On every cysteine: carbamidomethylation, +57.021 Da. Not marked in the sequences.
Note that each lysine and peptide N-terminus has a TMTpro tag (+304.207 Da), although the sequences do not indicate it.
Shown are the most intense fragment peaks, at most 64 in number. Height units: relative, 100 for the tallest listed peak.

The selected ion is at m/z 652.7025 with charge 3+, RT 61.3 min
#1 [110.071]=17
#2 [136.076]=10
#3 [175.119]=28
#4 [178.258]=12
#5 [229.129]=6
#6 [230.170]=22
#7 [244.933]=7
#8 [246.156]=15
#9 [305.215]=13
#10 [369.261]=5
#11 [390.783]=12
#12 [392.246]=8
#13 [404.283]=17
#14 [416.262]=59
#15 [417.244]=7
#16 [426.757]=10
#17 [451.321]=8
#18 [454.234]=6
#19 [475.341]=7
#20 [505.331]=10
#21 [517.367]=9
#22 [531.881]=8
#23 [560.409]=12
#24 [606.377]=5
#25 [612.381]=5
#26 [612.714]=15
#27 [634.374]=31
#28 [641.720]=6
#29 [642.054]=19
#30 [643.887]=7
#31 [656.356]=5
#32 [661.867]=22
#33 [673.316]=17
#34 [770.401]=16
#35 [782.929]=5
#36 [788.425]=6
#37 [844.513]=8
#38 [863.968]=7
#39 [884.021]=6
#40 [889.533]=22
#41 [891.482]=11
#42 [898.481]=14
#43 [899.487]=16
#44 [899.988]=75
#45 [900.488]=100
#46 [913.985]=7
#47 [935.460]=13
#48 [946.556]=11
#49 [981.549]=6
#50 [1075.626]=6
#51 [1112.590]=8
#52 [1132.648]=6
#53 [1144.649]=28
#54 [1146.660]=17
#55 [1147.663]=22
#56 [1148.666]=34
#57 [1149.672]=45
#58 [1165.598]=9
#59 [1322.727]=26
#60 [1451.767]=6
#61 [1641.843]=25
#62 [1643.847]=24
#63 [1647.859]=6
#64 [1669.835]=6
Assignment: SLEPLMEMNKR
Certainty: secure
Alternatives: nothing close
Mods: only the fixed ones | Chemical formula: C72[13C]14H148N18[15N]4O24S2 | Calculated monoisotopic mass: 1955.0829 Da | Error: +1.4 ppm | Explained intensity: 18% | Cleavages seen: 7 of 10 | Source protein: Disks large homolog 2 (Dlg2, Q91XM9) | Position in protein: 782-792 | Protein's organism: Mus musculus
Fragment annotation:
#1 [110.071]=17 [?]
#2 [136.076]=10 [?]
#3 [175.119]=28 [y1]
#4 [178.258]=12 [?]
#5 [229.129]=6 [?]
#6 [230.170]=22 [?]
#7 [244.933]=7 [?]
#8 [246.156]=15 [?]
#9 [305.215]=13 [tag ion]
#10 [369.261]=5 [?]
#11 [390.783]=12 [?]
#12 [392.246]=8 [b1]
#13 [404.283]=17 [?]
#14 [416.262]=59 [?]
#15 [417.244]=7 [?]
#16 [426.757]=10 [y4^2]
#17 [451.321]=8 [?]
#18 [454.234]=6 [?]
#19 [475.341]=7 [?]
#20 [505.331]=10 [b2]
#21 [517.367]=9 [?]
#22 [531.881]=8 [?]
#23 [560.409]=12 [?]
#24 [606.377]=5 [a3]
#25 [612.381]=5 [?]
#26 [612.714]=15 [?]
#27 [634.374]=31 [b3]
#28 [641.720]=6 [?]
#29 [642.054]=19 [?]
#30 [643.887]=7 [?]
#31 [656.356]=5 [?]
#32 [661.867]=22 [y8^2]
#33 [673.316]=17 [?]
#34 [770.401]=16 [?]
#35 [782.929]=5 [y10^2]
#36 [788.425]=6 [?]
#37 [844.513]=8 [b5]
#38 [863.968]=7 [?]
#39 [884.021]=6 [?]
#40 [889.533]=22 [?]
#41 [891.482]=11 [?]
#42 [898.481]=14 [?]
#43 [899.487]=16 [?]
#44 [899.988]=75 [?]
#45 [900.488]=100 [?]
#46 [913.985]=7 [?]
#47 [935.460]=13 [?]
#48 [946.556]=11 [?]
#49 [981.549]=6 [y5]
#50 [1075.626]=6 [?]
#51 [1112.590]=8 [y6]
#52 [1132.648]=6 [?]
#53 [1144.649]=28 [?]
#54 [1146.660]=17 [?]
#55 [1147.663]=22 [?]
#56 [1148.666]=34 [?]
#57 [1149.672]=45 [?]
#58 [1165.598]=9 [?]
#59 [1322.727]=26 [y8]
#60 [1451.767]=6 [y9]
#61 [1641.843]=25 [?]
#62 [1643.847]=24 [?]
#63 [1647.859]=6 [?]
#64 [1669.835]=6 [?]
Looks chimeric with: VLSIGDGIAR (2+), giving 246.156 y2; 416.262 y4; 517.367 b2; 788.425 y8; 889.533 b6; 946.556 b7

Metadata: The material is from Mus musculus. Recorded for this sample: material: heart. Enzymatic digestion was performed using trypsin. These are HCD spectra acquired on Orbitrap Fusion Lumos.